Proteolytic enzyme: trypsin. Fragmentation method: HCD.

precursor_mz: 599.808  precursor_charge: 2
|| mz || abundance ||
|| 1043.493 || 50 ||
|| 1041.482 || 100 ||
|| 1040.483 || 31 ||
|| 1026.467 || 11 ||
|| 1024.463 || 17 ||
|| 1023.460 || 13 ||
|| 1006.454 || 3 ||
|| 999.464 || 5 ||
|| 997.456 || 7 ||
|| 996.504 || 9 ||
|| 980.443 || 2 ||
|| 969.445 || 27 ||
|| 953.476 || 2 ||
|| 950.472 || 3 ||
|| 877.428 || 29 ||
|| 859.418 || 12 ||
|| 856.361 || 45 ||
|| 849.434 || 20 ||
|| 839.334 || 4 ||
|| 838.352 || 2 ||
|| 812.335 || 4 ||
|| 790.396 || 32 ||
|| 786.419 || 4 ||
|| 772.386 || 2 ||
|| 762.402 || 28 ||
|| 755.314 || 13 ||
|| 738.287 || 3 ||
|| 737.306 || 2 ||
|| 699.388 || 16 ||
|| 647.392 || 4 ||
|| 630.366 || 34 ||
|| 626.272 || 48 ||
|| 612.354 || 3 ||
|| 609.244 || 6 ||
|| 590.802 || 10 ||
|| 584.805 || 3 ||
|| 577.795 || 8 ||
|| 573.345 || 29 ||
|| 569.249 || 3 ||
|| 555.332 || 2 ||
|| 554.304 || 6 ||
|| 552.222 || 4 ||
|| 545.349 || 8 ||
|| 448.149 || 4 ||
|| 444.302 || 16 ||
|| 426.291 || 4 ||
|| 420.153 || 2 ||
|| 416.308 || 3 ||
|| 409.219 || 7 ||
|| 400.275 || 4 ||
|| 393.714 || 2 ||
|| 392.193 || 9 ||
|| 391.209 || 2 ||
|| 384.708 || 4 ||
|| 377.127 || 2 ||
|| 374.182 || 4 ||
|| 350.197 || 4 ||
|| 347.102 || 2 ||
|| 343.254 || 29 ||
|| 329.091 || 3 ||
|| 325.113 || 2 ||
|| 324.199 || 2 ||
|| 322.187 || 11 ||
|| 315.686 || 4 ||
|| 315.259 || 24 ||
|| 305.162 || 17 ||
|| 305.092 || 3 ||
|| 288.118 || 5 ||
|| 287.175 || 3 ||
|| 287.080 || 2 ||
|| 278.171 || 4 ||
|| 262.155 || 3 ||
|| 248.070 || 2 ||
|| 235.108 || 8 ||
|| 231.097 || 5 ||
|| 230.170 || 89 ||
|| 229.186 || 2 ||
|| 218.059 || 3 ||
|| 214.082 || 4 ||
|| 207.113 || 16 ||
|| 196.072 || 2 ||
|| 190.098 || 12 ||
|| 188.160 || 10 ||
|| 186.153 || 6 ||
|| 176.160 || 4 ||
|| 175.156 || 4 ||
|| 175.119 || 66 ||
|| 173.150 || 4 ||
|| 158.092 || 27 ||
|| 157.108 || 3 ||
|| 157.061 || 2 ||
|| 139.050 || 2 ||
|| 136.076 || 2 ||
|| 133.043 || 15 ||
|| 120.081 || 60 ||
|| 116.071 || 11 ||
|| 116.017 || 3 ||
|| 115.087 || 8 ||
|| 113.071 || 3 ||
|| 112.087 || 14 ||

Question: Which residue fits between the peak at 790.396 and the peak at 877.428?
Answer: They sit 87.032 apart, and that matches serine (S) (residue mass 87.032).

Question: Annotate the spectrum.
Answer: immonium R-17 (112.087) | immonium F (120.081) | immonium C(cam) (133.043) | y1-18 (157.108) | y1-17 (158.092) | y1 (175.119) | int SF-28 (207.113) | int GC(+57.02) (218.059) | cleaved tag (230.170) | int TE (231.097) | int SF (235.108) | int C(+57.02)S (248.070) | int GC(+57.02)S-18 (287.080) | int TEG (288.118) | int GC(+57.02)S (305.092) | y2-17 (305.162) | a1 (315.259) | y2 (322.187) | int EGC(+57.02)-18 (329.091) | b1 (343.254) | int EGC(+57.02) (347.102) | y3-18 (391.209) | y3-17 (392.193) | y3 (409.219) | a2 (416.308) | b2-18 (426.291) | b2 (444.302) | int TEGC(+57.02) (448.149) | a3 (545.349) | y4-17 (552.222) | b3-18 (555.332) | y4 (569.249) | b3 (573.345) | parent-18^2 (590.802) | y5-17 (609.244) | b4-18 (612.354) | y5 (626.272) | b4 (630.366) | y6-18 (737.306) | y6-17 (738.287) | y6 (755.314) | a5 (762.402) | b5-18 (772.386) | b5 (790.396) | y7-18 (838.352) | y7-17 (839.334) | a6 (849.434) | y7 (856.361) | b6-18 (859.418) | b6 (877.428)

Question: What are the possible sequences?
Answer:
1. (+229.16)-LTEGC(+57.02)SFR [99%]

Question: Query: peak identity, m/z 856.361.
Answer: The peak at m/z 856.361 belongs to y7, i.e. the last 7 residues (TEGCSFR), charge 1+.

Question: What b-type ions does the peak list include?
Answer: b1, b2, b3, b4, b5 and b6.

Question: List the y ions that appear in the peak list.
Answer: y1, y2, y3, y4, y5, y6 and y7.

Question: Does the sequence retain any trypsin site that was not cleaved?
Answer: Count: 0.